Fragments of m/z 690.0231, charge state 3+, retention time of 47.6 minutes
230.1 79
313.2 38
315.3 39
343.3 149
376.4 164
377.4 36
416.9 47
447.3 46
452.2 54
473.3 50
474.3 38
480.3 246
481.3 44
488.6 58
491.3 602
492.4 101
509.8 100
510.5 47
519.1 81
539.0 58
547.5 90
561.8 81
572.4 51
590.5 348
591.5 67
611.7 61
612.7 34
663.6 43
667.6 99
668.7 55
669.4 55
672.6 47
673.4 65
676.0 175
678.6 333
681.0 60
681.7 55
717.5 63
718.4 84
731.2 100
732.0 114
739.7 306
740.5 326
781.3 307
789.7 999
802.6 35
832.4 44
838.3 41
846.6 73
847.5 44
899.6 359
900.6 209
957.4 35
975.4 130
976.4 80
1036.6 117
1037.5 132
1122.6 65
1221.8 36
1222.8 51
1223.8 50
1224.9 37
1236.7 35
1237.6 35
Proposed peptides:
1. (tmt)-VTSAEEEFNNQVDK(tmt) (prob. 0.99)
Calculated mass: 2067.0526 Da
Precursor mass error: -2.5 ppm
Backbone bonds with an ion: 9 of 13
Species: Mus musculus
Neutral mass: 2067.047 Da
Peak annotations: 376.4 y1; 491.3 y2; 590.5 y3; 718.4 y4; 832.4 y5; 416.9 y5++; 547.5 y7++; 1222.8 y8; 717.5 b5; 846.6 b6; 975.4 b7; 1122.6 b8; 561.8 b8++; 1236.7 b9; 676.0 b10++; 739.7 b11++; 789.7 b12++; 473.3 y2-H2O; 572.4 y3-H2O; 732.0 y10-H2O++; 731.2 b11-H2O++; 377.4 y1 iso1; 492.4 y2 iso1; 591.5 y3 iso1; 847.5 b6 iso1; 976.4 b7 iso1

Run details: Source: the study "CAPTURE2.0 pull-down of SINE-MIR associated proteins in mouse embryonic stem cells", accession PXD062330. Species of origin: Mus musculus. The sample: strain: embryonic stem cells; material: cells; extract: CAPTURE2.0 biotin pull-down (biotinylated dCas9 with MIR-targeting sgRNAs). The enzyme used for digestion was trypsin. Fragmentation was carried out by CID, with Orbitrap Eclipse as the instrument. The fragment scans are low resolution (about ±0.5 m/z).